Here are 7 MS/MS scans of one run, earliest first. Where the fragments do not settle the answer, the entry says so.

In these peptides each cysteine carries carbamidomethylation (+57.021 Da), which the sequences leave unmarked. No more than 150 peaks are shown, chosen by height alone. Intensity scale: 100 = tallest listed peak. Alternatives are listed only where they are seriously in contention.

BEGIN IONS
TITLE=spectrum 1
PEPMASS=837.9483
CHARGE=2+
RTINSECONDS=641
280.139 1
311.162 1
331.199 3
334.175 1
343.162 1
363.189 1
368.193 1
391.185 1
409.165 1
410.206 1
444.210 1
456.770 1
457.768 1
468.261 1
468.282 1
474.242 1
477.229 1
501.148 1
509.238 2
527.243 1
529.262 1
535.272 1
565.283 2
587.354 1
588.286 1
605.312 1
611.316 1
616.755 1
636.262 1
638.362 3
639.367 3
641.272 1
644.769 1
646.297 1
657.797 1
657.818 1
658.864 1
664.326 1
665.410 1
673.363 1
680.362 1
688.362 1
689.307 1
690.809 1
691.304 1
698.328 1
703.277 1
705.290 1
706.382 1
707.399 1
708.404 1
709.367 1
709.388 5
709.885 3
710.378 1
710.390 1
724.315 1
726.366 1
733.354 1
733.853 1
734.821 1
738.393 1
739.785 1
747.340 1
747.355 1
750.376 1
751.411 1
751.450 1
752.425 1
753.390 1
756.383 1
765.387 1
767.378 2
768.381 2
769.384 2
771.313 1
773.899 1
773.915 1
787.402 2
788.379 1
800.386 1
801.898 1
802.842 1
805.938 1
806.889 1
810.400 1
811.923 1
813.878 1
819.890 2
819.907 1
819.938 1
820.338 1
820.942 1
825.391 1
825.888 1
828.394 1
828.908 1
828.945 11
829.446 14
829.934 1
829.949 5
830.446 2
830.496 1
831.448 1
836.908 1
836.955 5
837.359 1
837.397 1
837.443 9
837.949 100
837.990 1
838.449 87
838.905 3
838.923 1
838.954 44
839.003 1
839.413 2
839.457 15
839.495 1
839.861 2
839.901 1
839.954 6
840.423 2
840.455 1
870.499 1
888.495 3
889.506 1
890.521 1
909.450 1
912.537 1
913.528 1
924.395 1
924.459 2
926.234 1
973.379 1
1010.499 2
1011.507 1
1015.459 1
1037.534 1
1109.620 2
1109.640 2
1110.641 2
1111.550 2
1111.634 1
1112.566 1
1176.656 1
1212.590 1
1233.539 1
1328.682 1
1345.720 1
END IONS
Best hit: EKANGSTVHIGIHPSK (90%)
Fragment assignments: p(2+) = 837.95, p(2+) M+1 = 838.45, p(2+) M+2 = 838.95, p(2+) M+3 = 839.46, p-NH3(2+) = 829.45, p-H2O(2+) = 828.95, p-NH3(2+) M+1 = 829.95, y14(2+) = 709.39, y14(2+) M+1 = 709.89, y3 = 331.20, y6 = 638.36, y8 = 888.50, p-NH3(2+) M+2 = 830.45, b9 = 924.46, b8 = 787.40, y7 = 751.45, b10 = 1037.53, y4 = 468.26, y8 M+1 = 889.51, b15-NH3(2+) = 756.38, y14(2+) M+2 = 710.39, y8-H2O = 870.50

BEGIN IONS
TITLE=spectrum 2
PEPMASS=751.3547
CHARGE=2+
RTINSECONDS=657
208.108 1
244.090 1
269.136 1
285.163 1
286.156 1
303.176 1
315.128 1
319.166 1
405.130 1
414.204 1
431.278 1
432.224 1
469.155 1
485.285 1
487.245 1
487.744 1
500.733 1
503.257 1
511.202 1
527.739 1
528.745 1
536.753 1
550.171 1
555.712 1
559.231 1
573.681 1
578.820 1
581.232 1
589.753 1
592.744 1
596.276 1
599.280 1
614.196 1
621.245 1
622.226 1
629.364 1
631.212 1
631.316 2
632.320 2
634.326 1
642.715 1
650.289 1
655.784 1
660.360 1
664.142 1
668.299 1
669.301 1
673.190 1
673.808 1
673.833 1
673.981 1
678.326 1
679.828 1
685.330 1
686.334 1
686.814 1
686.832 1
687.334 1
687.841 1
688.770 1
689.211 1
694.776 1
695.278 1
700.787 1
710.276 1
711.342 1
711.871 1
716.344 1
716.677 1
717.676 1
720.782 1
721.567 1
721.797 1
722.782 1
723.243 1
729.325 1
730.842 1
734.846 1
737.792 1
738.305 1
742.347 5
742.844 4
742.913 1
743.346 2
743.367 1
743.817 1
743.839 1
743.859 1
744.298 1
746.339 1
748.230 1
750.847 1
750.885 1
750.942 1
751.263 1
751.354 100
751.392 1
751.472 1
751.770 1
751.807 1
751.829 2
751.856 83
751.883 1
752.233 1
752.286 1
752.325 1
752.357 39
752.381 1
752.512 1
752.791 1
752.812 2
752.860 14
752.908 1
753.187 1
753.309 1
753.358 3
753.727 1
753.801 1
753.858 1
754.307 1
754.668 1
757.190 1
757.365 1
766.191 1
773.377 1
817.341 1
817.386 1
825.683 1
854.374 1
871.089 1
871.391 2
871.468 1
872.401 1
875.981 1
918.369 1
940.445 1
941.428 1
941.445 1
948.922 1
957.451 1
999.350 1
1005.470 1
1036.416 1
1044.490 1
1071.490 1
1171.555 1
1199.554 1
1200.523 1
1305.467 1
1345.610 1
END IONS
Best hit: ENAVDRADQAEQR (99%)
Fragment assignments: p(2+) = 751.35, p-H2O(2+) = 742.35, p-H2O(2+) M+1 = 742.84, y5 = 631.32, p-H2O(2+) M+2 = 743.35, b8 = 871.39, y5 M+1 = 632.32, y7 = 817.39, y12(2+) = 686.83, b8 M+1 = 872.40, y8(2+) = 487.25, y8(2+) M+1 = 487.74, b6-NH3 = 668.30, y4 = 503.26, y2 = 303.18, b2 = 244.09, b6 = 685.33, b3 = 315.13, y3 = 432.22, b12-NH3(2+) = 655.78, y12(2+) M+2 = 687.84, y12(2+) M+1 = 687.33, y6-NH3 = 729.33, b4 = 414.20, y12-NH3(2+) = 678.33, y2-NH3 = 286.16, b6-NH3 M+1 = 669.30, b8-NH3 = 854.37, y9-NH3 = 1071.49, y6 = 746.34

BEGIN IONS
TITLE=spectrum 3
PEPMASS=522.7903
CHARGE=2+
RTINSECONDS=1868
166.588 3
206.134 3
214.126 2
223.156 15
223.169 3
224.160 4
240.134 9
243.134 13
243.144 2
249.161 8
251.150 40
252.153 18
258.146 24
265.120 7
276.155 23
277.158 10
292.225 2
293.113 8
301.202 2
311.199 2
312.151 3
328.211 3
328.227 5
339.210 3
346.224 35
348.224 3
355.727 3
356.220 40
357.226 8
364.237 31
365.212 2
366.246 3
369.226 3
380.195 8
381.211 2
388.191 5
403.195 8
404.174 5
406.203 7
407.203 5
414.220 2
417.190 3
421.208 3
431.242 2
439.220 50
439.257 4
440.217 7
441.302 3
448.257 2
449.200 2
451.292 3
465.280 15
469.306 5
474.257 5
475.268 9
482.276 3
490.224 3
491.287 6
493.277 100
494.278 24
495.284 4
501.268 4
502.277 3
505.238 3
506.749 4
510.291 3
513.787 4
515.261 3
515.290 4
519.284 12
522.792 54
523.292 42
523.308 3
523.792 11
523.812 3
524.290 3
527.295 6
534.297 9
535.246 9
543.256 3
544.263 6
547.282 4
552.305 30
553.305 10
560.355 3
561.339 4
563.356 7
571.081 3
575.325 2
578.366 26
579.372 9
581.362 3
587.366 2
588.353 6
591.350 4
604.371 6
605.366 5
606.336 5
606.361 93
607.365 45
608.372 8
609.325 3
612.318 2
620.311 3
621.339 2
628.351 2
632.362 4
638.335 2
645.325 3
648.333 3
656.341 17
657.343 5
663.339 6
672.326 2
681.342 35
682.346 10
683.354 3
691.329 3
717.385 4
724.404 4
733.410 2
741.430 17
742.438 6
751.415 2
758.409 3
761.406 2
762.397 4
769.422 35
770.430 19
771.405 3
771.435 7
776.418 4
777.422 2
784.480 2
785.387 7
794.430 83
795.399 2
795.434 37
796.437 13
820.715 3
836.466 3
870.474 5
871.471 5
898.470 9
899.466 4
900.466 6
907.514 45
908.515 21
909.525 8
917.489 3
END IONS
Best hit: HIIELYEK (50%); alternatively HLIELYEK (50%)
Fragment assignments, assuming the first: b4 = 493.28, b5 = 606.36, y6 = 794.43, p(2+) = 522.79, y3 = 439.22, y7 = 907.51, b5 M+1 = 607.37, p(2+) M+1 = 523.29, b2 = 251.15, int. IIE = 356.22, y6 M+1 = 795.43, b6 = 769.42, y5 = 681.34, b3-H2O = 346.22, b3 = 364.24, y4 = 552.31, a5 = 578.37, y2-H2O = 258.15, b4 M+1 = 494.28, y2 = 276.16, y7 M+1 = 908.52, b6 M+1 = 770.43, a6 = 741.43, a2 = 223.16, a4 = 465.28, int. IE = 243.13, y6 M+2 = 796.44, int. IELY = 519.28, p(2+) M+2 = 523.79, y4 M+1 = 553.31, y5 M+1 = 682.35, y2 M+1 = 277.16, a5 M+1 = 579.37, b7 = 898.47, y4-H2O = 534.30, b4-H2O = 475.27, int. YE = 293.11, b5 M+2 = 608.37, int. IIE M+1 = 357.23, y7 M+2 = 909.53, int. YE-CO = 265.12, b6 M+2 = 771.44, b5-H2O = 588.35, a6 M+1 = 742.44, y5-H2O = 663.34, a7 = 870.47, int. IIEL = 469.31, a7 M+1 = 871.47, b4 M+2 = 495.28, y6-H2O = 776.42, p-H2O(2+) = 513.79, b7 M+1 = 899.47, a2 M+1 = 224.16, y3-H2O = 421.21, p(2+) M+3 = 524.29, y5 M+2 = 683.35, b6-H2O = 751.42, y6-H2O M+1 = 777.42

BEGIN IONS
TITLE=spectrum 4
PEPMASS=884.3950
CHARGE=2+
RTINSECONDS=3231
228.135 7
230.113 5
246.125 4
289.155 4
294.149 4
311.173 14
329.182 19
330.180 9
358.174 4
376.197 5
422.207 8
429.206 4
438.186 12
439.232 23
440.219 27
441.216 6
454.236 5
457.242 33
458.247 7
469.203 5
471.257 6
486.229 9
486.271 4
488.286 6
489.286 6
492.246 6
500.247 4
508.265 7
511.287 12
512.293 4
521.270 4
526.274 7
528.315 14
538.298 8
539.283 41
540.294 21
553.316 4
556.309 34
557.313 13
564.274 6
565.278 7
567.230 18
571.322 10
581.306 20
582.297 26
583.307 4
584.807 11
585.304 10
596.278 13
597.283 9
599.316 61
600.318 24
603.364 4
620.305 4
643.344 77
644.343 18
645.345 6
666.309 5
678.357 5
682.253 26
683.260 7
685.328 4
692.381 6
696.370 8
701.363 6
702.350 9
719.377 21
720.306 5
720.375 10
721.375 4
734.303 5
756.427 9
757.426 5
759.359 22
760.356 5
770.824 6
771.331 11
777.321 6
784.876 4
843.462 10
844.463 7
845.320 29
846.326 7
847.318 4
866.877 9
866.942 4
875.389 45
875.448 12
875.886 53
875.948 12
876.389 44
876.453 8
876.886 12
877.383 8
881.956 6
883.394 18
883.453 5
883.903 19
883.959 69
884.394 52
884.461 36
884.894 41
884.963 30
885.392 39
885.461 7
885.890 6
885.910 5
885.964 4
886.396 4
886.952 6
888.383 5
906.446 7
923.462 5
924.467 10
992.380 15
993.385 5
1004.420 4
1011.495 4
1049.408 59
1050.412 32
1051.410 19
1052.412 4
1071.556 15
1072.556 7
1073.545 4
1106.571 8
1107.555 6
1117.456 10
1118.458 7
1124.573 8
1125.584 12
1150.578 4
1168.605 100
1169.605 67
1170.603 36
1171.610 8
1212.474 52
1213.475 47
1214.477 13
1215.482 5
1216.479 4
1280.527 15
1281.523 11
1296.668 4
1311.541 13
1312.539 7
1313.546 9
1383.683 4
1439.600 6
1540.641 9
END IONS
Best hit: QVTQVYGFYDECMK (99%)
Fragment assignments: y8 = 1049.41, p-NH3(2+) = 875.89, y9 = 1212.47, p(2+) = 884.39, y9 M+1 = 1213.48, p-H2O(2+) = 875.39, p-NH3(2+) M+1 = 876.39, p(2+) M+1 = 884.89, b5-NH3 = 539.28, p(2+) M+2 = 885.39, b5 = 556.31, b4 = 457.24, y8 M+1 = 1050.41, y6 = 845.32, b4-NH3 = 440.22, y5 = 682.25, b4-H2O = 439.23, b6 = 719.38, b3 = 329.18, y8 M+2 = 1051.41, y4 = 567.23, y7 = 992.38, b3-H2O = 311.17, a5 = 528.32, b5 M+1 = 557.31, y9 M+2 = 1214.48, y10 = 1311.54, y3 = 438.19, p-NH3(2+) M+2 = 876.89, y12(2+) M+1 = 771.33, b6 M+1 = 720.38, b6-NH3 = 702.35, y10 M+2 = 1313.55, y12 = 1540.64, p-NH3(2+) M+3 = 877.38, b5-H2O = 538.30, y6 M+1 = 846.33, b8-NH3 = 906.45, y10 M+1 = 1312.54, y5 M+1 = 683.26, b2 = 228.14, b4 M+1 = 458.25, p(2+) M+3 = 885.89, y11 = 1439.60, y12(2+) = 770.82, b6-H2O = 701.36, int. TQVY = 492.25, y11(2+) = 720.31, int. TQ = 230.11, y7 M+1 = 993.39, b8 = 923.46, y9 M+3 = 1215.48, y8 M+3 = 1052.41, b6 M+2 = 721.38
Probable second peptide in the scan: LVSWYDNEYGYSNR [z=2] - y3 = 376.20, b4 = 486.27, y5 = 596.28, y7 = 888.38, y9 = 1117.46, y10 = 1280.53

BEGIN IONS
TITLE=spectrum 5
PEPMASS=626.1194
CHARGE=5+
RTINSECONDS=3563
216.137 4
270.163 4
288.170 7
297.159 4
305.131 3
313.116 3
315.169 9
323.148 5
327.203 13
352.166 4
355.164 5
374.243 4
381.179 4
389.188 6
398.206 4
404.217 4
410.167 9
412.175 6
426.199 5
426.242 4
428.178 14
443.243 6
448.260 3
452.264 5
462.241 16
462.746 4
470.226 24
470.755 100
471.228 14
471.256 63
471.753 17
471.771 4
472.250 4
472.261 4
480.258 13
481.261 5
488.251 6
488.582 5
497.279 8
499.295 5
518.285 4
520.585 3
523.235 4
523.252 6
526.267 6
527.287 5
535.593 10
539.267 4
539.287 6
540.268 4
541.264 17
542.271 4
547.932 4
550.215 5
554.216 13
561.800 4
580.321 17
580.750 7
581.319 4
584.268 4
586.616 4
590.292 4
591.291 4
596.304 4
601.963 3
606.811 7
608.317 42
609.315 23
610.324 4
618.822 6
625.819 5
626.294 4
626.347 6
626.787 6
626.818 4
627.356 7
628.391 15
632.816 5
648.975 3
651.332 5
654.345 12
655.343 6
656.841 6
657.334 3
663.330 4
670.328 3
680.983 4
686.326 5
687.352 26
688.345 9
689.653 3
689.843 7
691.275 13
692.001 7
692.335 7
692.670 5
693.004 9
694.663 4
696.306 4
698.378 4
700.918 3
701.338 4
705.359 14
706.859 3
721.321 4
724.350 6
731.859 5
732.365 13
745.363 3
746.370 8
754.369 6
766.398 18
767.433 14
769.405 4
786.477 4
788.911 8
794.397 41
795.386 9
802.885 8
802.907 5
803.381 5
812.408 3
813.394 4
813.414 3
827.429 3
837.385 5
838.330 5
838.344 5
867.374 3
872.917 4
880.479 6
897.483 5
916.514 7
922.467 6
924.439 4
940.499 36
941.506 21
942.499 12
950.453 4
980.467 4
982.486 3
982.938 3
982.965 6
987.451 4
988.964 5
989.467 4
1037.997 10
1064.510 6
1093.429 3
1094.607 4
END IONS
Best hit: IPENSIILFHACAHNPTGVDPRPEQWK (90%)
Fragment assignments: y7(2+) = 470.76, y7(2+) M+1 = 471.26, int. PRPEQ = 608.32, int. PRPEQW = 794.40, y7 = 940.50, y5 = 687.35, int. PTGVD = 470.23, int. PRPEQ M+1 = 609.32, y7 M+1 = 941.51, b5 = 541.26, y7-NH3(2+) = 462.24, y12(2+) = 705.36, b7 = 767.43, int. PENS = 428.18, int. PTGVD M+1 = 471.23, int. PRPE = 480.26, b6 = 654.35, int. NSI = 315.17, b12-NH3(2+) = 689.84, b6 M+1 = 655.34, y11(2+) = 656.84, y3-H2O = 443.24, b5-H2O = 523.25, int. PEQ = 355.16, int. PRPE M+1 = 481.26, int. AHN = 323.15, y7-NH3(2+) M+1 = 462.75, int. NSI-H2O = 297.16, int. ILF = 374.24, y4 = 590.29, b5 M+1 = 542.27, y5-NH3 = 670.33

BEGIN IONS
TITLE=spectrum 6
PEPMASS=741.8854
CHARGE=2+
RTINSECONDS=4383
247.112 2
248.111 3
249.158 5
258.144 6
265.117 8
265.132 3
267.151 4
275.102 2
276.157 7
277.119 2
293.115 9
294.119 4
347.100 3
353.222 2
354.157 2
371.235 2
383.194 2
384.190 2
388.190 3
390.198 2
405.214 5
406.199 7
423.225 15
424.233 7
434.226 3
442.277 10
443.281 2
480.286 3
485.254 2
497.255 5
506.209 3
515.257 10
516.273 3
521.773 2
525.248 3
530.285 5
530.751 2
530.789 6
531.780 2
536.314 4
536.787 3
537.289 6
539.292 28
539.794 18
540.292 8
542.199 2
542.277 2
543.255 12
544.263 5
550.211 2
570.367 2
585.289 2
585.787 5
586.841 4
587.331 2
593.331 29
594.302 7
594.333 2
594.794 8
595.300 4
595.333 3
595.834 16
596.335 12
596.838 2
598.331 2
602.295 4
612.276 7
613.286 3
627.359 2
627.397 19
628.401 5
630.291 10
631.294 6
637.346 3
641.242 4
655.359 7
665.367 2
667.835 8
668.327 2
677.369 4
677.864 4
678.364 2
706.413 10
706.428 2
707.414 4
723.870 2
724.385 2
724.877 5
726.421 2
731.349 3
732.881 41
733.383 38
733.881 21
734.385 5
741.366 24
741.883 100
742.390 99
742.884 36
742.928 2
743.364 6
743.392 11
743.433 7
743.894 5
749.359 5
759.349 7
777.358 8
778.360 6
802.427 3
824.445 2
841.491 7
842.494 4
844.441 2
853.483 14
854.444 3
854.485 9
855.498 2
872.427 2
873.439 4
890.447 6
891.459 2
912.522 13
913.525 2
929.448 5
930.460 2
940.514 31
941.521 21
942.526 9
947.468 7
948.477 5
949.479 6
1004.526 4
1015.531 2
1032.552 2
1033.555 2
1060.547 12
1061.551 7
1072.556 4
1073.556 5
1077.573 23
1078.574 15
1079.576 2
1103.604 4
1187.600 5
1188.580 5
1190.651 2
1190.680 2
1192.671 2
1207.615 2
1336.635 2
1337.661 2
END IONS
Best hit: EYIHSFIGLFEK (99%)
Fragment assignments: p(2+) = 741.88, p(2+) M+1 = 742.39, p-H2O(2+) = 732.88, p-H2O(2+) M+1 = 733.38, y8 = 940.51, y5 = 593.33, y9(2+) = 539.29, y9 = 1077.57, p-H2O(2+) M+2 = 733.88, y8 M+1 = 941.52, y9(2+) M+1 = 539.79, y10(2+) = 595.83, y3 = 423.23, y9 M+1 = 1078.57, y7 = 853.48, b9 = 1060.55, b4 = 543.26, y10(2+) M+1 = 596.34, b5 = 630.29, y6 = 706.41, b2 = 293.12, y8 M+2 = 942.53, y7 M+1 = 854.49, a2 = 265.12, b6 = 777.36, y9(2+) M+2 = 540.29, b5-H2O = 612.28, b9 M+1 = 1061.55, y2 = 276.16, b8 = 947.47, b3 = 406.20, b6-H2O = 759.35, y2-H2O = 258.14, b5 M+1 = 631.29, y9-H2O(2+) M+1 = 530.79, b7 = 890.45, b6 M+1 = 778.36, y9-H2O(2+) = 530.29, b8-H2O = 929.45, y3-H2O = 405.21, p-H2O(2+) M+3 = 734.39, b8 M+1 = 948.48, b4 M+1 = 544.26, a6 = 749.36, y11(2+) = 677.37, b2 M+1 = 294.12, y4 = 536.31, a5 = 602.30, y6 M+1 = 707.41, b3-H2O = 388.19, b4-H2O = 525.25, int. IHSF = 485.25, y9 M+2 = 1079.58, y10 = 1190.65, b10 = 1207.62, a9 = 1032.55, b7-H2O = 872.43, a9 M+1 = 1033.56, y5 M+1 = 594.33, b9-H2O(2+) = 521.77, y10(2+) M+2 = 596.84, b2-H2O = 275.10, int. FE = 277.12

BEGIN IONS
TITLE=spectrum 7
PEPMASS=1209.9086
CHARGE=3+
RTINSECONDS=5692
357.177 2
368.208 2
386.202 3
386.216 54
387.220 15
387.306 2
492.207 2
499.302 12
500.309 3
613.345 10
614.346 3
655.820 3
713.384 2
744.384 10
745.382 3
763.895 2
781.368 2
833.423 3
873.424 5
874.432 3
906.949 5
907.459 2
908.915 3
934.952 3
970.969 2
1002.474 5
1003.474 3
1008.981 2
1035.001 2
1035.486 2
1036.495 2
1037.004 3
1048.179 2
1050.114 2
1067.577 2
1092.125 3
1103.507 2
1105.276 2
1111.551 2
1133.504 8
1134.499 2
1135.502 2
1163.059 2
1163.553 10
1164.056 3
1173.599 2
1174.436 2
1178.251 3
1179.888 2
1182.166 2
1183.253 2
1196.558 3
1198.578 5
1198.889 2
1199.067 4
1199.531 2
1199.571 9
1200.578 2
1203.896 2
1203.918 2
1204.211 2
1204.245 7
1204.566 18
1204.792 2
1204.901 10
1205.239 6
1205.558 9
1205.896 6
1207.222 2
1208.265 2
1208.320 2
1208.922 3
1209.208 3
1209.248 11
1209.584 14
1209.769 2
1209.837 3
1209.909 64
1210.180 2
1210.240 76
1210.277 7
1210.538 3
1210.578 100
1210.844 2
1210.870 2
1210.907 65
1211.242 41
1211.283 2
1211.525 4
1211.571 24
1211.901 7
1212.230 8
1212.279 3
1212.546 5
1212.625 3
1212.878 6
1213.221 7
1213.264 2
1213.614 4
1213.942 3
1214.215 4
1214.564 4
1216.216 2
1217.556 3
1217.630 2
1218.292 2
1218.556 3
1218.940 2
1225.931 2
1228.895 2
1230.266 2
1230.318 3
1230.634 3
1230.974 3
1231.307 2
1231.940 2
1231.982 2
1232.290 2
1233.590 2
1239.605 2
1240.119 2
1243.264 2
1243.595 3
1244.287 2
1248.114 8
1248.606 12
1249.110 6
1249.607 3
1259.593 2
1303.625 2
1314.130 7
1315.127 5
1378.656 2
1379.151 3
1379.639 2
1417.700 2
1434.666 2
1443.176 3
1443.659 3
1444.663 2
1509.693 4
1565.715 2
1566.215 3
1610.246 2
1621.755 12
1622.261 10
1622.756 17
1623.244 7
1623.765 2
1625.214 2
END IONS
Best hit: ADHPVYLSDLGAALTSAEGAEQQAVMEEMNIPNR (90%)
Fragment assignments: p(3+) M+2 = 1210.58, p(3+) M+1 = 1210.24, p(3+) M+3 = 1210.91, p(3+) = 1209.91, y3 = 386.22, b31(2+) M+2 = 1622.76, y3 M+1 = 387.22, y4 = 499.30, b31(2+) = 1621.76, b25(2+) M+1 = 1248.61, y6 = 744.38, y5 = 613.35, b31(2+) M+1 = 1622.26, b25(2+) = 1248.11, y9 = 1133.50, p-NH3(3+) = 1204.25, b25(2+) M+2 = 1249.11, y7 = 873.42, y8 = 1002.47, b24(2+) = 1198.58, y4 M+1 = 500.31, b25(2+) M+3 = 1249.61, y5 M+1 = 614.35, y16(2+) = 908.92, y8 M+1 = 1003.47, y6 M+1 = 745.38, b13(2+) = 655.82, b19(2+) = 934.95, y7 M+1 = 874.43, y9 M+2 = 1135.50, int. DLGA = 357.18, b23(2+) = 1163.06, y11 = 1303.63, y9 M+1 = 1134.50, p-H2O(3+) = 1203.90, b12 = 1239.61, b21(2+) = 1035.00, b10 = 1111.55, y3-H2O = 368.21

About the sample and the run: Sample species: Adineta vaga. Sample details: material: whole animal soluble protein extract. Protein digestion was performed with trypsin. The measurements were made on timsTOF Pro.